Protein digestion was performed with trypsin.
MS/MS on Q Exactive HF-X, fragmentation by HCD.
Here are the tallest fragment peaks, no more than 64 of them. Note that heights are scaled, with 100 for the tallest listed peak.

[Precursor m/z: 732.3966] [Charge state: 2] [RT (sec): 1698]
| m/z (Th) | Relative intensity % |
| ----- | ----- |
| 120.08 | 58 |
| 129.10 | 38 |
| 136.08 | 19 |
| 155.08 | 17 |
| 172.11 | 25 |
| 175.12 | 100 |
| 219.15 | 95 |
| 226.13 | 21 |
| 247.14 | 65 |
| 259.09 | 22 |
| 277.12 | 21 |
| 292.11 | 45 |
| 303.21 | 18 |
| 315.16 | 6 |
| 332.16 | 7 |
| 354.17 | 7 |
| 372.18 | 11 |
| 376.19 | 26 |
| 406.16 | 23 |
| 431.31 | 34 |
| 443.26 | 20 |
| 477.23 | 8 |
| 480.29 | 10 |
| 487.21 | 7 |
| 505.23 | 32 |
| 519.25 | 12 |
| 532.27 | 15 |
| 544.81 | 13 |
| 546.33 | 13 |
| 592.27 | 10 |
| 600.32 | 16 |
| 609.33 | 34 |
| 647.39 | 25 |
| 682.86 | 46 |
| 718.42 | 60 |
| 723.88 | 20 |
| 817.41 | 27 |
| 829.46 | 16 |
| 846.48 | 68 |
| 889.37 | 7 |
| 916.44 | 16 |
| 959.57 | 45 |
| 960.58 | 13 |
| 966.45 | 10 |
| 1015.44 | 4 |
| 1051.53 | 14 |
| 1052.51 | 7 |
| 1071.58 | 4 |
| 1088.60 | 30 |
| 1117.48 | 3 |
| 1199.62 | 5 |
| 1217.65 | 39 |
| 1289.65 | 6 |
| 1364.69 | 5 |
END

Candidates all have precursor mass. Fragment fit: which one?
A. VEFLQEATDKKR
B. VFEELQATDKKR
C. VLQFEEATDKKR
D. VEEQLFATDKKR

Answer B: VFEELQATDKKR. Per candidate, the matched b and y ions number 11 for A, 17 for B, 8 for C and 8 for D.

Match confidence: 99%
Peak labels:
120.08 → imm(F)
175.12 → y1
219.15 → a2
247.14 → b2
259.09 → int EE
277.12 → int FE
354.17 → int EEL-H2O
372.18 → int EEL
376.19 → b3
406.16 → int FEE
431.31 → y3
477.23 → a4
480.29 → y8^2+
505.23 → b4
519.25 → int FEEL
544.81 → y9^2+
546.33 → y4
600.32 → y10-H2O^2+
609.33 → y10^2+
647.39 → y5
682.86 → y11^2+
718.42 → y6
723.88 → precursor-NH3^2+
817.41 → b7
829.46 → y7-NH3
846.48 → y7
959.57 → y8
1071.58 → y9-NH3
1088.60 → y9
1217.65 → y10